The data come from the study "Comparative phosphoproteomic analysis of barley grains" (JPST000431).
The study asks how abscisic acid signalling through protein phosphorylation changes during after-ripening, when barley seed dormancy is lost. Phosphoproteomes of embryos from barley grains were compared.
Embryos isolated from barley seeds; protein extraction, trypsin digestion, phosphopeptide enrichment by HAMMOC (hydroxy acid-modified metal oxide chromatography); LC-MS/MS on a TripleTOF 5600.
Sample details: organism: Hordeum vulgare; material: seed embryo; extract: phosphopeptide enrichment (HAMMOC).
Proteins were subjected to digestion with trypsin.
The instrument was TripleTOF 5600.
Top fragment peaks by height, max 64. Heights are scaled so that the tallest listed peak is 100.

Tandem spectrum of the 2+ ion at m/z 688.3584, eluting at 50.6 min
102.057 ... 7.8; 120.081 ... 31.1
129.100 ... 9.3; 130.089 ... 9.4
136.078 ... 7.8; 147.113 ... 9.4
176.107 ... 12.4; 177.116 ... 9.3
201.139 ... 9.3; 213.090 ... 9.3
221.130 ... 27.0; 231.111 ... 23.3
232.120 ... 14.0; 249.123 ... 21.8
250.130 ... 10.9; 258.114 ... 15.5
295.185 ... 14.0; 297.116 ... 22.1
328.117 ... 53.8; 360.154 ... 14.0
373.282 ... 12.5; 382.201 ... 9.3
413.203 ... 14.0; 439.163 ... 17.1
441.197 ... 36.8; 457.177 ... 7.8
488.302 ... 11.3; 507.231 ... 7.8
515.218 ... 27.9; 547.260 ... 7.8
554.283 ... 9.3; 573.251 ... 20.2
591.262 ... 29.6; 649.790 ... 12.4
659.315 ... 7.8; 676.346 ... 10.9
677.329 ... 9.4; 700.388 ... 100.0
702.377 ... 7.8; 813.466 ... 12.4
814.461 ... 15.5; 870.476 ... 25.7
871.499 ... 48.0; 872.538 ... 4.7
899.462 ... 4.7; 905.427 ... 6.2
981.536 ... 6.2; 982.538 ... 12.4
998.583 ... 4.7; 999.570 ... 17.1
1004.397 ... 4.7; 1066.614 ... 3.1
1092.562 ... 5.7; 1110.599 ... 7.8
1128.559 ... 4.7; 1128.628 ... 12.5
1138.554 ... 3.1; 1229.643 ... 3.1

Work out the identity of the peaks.
y1: 147.113
y3: 373.282
y4: 488.302
y6: 700.388
y7: 813.466
y8: 870.476
b2: 249.123
y1-NH3: 130.089
y9-NH3: 981.536
b2-H2O: 231.111
b3-H2O: 360.154
b6-NH3: 659.315
a2: 221.130
internal PDD: 328.117
internal LPDD: 441.197
internal PDDLI: 554.283
imm F: 120.081

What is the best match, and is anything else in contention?
FTEQGLPDDLIK
Estimated confidence: 99%

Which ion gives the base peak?
m/z 700.388 is identified as y6, representing the last 6 residues (PDDLIK), charge 1+.

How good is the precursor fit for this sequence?
Theoretical m/z = 688.3588, thus error = -0.6 ppm.

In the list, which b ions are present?
b2.